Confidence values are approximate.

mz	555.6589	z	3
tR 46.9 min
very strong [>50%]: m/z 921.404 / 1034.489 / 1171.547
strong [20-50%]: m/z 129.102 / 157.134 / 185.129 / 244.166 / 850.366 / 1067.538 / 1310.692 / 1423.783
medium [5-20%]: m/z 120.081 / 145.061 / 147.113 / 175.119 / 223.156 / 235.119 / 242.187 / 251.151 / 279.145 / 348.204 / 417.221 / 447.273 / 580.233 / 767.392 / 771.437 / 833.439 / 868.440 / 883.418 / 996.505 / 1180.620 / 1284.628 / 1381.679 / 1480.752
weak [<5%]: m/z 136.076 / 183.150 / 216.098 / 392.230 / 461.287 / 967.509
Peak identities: {"y1-H2O": 129.102, "y1": 147.113, "b2": 242.187, "y2": 244.166, "y11": 1310.692, "y12": 1423.783}
Possible sequences:
#1 LKLPEEIREEIAPK (90%)
Theoretical neutral mass: 1663.9509 Da; Mass error: +2.4 ppm; Matched intensity: 19%; Bond coverage: 4 of 13; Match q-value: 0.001; Protein match: ATP-dependent protease ATPase subunit HslU (hslU, A0A0B7GV17); Protein positions: 56-69; Order not shown by the fragments: L1-K2, P4-A12
Probable second peptide in the scan: AIVPIHIAGNVC[Carbamidomethyl]NMR, 3+, precursor 555.63. Ions: y1 175.119, b2 185.129, y4 580.233, y7 850.366, y8 921.404, y9 1034.489, y10 1171.547, y11 1284.628, y12 1381.679, y13 1480.752

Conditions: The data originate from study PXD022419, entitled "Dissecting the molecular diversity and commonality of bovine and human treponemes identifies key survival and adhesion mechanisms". Recorded for this sample: organism: Treponema phagedenis; material: cell pellet. Enzymatic digestion was performed using trypsin. Data acquired on Q Exactive.